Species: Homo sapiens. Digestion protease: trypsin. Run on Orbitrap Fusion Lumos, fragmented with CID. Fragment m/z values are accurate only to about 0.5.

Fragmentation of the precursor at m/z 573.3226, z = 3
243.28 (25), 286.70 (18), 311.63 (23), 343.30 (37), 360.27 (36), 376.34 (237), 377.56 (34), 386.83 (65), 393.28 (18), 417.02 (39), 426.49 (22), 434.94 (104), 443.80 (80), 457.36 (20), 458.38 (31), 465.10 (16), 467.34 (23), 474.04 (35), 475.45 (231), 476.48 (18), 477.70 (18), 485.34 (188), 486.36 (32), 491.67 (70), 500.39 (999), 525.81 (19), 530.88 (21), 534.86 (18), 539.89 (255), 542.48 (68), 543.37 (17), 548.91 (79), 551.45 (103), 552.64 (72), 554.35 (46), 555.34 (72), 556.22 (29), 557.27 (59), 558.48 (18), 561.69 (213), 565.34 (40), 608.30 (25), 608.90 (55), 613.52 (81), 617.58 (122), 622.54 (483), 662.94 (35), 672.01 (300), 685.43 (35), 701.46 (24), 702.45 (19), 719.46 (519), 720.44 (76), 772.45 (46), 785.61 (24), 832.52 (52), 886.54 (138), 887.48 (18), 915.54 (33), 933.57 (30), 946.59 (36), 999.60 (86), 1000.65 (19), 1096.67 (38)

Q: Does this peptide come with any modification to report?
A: Yes, as follows: a TMT 6/10/11-plex tag on the N-terminus and a TMT 6/10/11-plex tag on K12.

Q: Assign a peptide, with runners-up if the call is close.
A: [TMT6plex]-ISQGSSGSYFVK[TMT6plex]
Chance of being right: 99%

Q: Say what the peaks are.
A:
343.30 → b1
376.34 → y1
467.34 → b8^2+
475.45 → y2
476.48 → y2 M+1
539.89 → b9-H2O^2+
548.91 → b9^2+
613.52 → b10-H2O^2+
622.54 → y3
672.01 → b11^2+
685.43 → b5-NH3
785.61 → y4
915.54 → b8-H2O
933.57 → b8
999.60 → y7-NH3
1000.65 → y7-NH3 M+1
1096.67 → b9

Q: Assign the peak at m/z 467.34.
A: m/z 467.34 is assigned as b8^2+, that is, the first 8 residues (ISQGSSGS), charge 2+.

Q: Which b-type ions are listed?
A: b1, b8, b9 and b11.

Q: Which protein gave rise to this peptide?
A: Phosphatidylinositol 4-kinase type 2-beta (PI4K2B, Q8TCG2), residues 126 to 137.